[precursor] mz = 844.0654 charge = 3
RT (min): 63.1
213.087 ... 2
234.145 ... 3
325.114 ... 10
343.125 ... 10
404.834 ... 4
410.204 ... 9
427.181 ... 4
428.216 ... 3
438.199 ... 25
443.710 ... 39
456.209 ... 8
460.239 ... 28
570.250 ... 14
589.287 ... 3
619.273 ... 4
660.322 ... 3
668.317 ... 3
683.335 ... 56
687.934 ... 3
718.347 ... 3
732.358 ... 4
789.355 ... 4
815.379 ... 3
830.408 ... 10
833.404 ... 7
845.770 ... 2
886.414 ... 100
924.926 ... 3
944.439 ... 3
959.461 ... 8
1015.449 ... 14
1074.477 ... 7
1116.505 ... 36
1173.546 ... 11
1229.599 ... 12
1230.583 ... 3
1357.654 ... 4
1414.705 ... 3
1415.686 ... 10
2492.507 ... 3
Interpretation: [Gln->pyro-Glu]-QGSSLNLFEDVQITEPEAEPESK
Estimated confidence: 0.99
Chemical formula: C109H168N26O43; Calculated mass: 2529.1759 Da; Mass error: -0.6 ppm; Bonds covered: 17 of 22; Protein's organism: Homo sapiens
Assigned peaks:
234.15	y2
460.24	y4
589.29	y5
660.32	y6
789.36	y7
886.41	y8
443.71	y8++
1015.45	y9
1116.51	y10
1229.60	y11
1357.65	y12
343.13	b4
456.21	b5
570.25	b6
683.34	b7
830.41	b8
959.46	b9
1074.48	b10
1173.55	b11
1414.71	b13
325.11	b4-H2O
438.20	b5-H2O
428.22	a5
427.18	int. EPEA

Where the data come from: Species of origin: Homo sapiens. The peptides come from proteins digested with trypsin. Ion dissociation was performed by HCD.